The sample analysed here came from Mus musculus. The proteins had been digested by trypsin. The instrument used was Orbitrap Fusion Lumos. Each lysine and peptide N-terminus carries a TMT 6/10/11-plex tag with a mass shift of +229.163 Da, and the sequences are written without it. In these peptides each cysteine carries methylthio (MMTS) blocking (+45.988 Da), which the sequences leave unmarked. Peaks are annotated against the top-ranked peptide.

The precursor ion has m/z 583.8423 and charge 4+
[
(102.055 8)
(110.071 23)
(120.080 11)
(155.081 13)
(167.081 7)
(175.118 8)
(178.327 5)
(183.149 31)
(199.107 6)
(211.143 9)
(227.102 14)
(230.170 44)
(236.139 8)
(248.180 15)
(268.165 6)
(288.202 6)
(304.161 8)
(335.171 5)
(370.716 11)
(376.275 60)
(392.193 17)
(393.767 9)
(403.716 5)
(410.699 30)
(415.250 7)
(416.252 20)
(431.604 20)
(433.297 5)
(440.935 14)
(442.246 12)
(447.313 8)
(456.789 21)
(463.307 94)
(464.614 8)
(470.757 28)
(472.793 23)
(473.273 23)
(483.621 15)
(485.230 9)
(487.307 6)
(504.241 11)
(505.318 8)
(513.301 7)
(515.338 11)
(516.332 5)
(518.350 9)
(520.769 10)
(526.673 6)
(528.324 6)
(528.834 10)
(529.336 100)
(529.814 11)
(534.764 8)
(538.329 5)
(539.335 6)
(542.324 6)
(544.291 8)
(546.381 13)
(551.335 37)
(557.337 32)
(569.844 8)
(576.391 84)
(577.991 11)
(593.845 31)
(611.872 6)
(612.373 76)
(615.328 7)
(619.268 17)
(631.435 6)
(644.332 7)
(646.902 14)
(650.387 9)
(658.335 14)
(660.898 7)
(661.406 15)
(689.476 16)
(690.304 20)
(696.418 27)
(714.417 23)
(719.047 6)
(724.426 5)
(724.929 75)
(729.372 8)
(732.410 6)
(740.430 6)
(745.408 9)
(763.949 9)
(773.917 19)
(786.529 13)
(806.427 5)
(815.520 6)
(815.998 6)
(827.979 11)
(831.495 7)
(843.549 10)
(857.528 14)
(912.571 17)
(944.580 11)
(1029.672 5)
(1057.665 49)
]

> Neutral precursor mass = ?
Using (m/z − 1.00728) × 4, the mass is 2331.340 Da.

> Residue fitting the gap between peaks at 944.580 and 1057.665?
A difference of 113.085 is observed; it matches leucine or isoleucine (L/I), residue mass 113.084.

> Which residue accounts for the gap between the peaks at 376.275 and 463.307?
The spacing of 87.032 matches serine (S), whose residue mass is 87.032.

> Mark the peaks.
[(529.34, "b5^2"), (463.31, "y2"), (576.39, "y3"), (612.37, "b7-H3PO4^2"), (724.93, "b10-H3PO4^2"), (376.28, "y1"), (1057.67, "b5"), (230.17, "cleaved tag"), (183.15, "int. LP-CO"), (696.42, "b9-H3PO4^2"), (472.79, "b4^2"), (416.25, "b3^2"), (773.92, "b10^2"), (689.48, "y4"), (786.53, "y5"), (155.08, "int. GP"), (944.58, "b4"), (843.55, "y6"), (393.77, "y5^2"), (745.41, "b9^2"), (211.14, "int. LP"), (102.06, "immonium E"), (831.50, "b3"), (660.90, "b8-H3PO4^2"), (268.17, "int. GPI"), (1029.67, "a5")]

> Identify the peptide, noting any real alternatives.
EKDLLPS[Phospho]PAGPILSK (98%)

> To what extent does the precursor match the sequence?
The mass error is -1.0 ppm, as the calculated m/z is 583.8429.

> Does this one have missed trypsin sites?
1 skipped, after K2.

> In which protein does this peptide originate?
AF4/FMR2 family member 4 (Aff4, Q9ESC8), residues 803 to 817.

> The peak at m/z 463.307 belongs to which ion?
m/z 463.307 corresponds to y2, i.e. the last 2 residues (SK), charge 1+.